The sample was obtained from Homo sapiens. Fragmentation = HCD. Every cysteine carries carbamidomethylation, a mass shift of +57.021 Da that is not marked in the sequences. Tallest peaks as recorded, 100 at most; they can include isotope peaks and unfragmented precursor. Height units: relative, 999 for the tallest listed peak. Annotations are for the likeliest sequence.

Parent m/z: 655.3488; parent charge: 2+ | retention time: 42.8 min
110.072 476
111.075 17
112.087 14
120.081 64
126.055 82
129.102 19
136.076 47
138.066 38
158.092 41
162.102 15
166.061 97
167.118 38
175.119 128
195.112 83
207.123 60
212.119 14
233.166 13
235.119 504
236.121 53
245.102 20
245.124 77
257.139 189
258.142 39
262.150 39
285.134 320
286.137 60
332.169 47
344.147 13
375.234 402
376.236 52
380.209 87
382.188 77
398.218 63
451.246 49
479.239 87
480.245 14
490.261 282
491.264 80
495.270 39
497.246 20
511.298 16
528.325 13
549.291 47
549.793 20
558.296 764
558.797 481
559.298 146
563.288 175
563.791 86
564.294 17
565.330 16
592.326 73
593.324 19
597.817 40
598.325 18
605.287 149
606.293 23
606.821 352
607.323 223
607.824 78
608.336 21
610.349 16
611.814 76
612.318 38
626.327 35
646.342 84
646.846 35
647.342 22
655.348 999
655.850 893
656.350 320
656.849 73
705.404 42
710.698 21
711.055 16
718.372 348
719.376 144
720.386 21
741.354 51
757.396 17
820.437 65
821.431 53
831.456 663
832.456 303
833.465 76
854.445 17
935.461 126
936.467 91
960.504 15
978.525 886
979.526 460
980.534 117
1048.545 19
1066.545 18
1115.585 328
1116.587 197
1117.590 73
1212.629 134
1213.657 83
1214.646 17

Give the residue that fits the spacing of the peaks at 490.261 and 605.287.
The spacing comes out at 115.026. That corresponds to aspartate (D), residue mass 115.027.

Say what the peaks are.
y1 +R	175.119
y2 +S	262.150
y3 +I	375.234
y4 +D	490.261
y5 +D	605.287
y6 +L	718.372
y7 +I	831.456
y8 +F	978.525
y9 +H	1115.585
y9++	558.296
y10 +P	1212.629
y10++	606.821
b2 +PP	195.112
b3 +H	332.169
b4 +F	479.239
b5 +I	592.326
b6 +L	705.404
b7 +D	820.437
b8 +D	935.461
b9 +I	1048.545
y1-NH3	158.092
y2-NH3	245.124
y8-H2O	960.504
y9-H2O++	549.291
y10-H2O++	597.817
a2	167.118
a4	451.246
prec-H2O++	646.342
prec++	655.348
internal PH-CO	207.123
internal PH	235.119
internal HF-CO	257.139
internal HF	285.134
internal LDD	344.147
internal PHF	382.188
internal HFI	398.218
internal PHFI	495.270
internal HFIL	511.298
immonium H	110.072
immonium R-NH3	112.087
immonium F	120.081
immonium H 13C	111.075
internal PH 13C	236.121
internal HF-CO 13C	258.142
internal HF 13C	286.137
y3 13C	376.236
b4 13C	480.245
y4 13C	491.264
y9-H2O++ 13C	549.793
y9++ 13C	558.797
y9++ 13C2	559.298
b5 13C	593.324
y5 13C	606.293
y10++ 13C	607.323
y10++ 13C2	607.824
prec-H2O++ 13C	646.846
prec-H2O++ 13C2	647.342
prec++ 13C	655.850
prec++ 13C2	656.350
prec++ 13C3	656.849
y6 13C	719.376
y6 13C2	720.386
y7 13C	832.456
y7 13C2	833.465
b8 13C	936.467
y8 13C	979.526
y8 13C2	980.534
y9 13C	1116.587
y9 13C2	1117.590

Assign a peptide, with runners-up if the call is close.
PPHFILDDISR (prob. 0.99)

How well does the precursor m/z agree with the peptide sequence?
Theory gives m/z 655.3486; the error is then +0.3 ppm.

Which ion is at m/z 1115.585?
The peak at m/z 1115.585 is y9: the last 9 residues (HFILDDISR), charge 1+.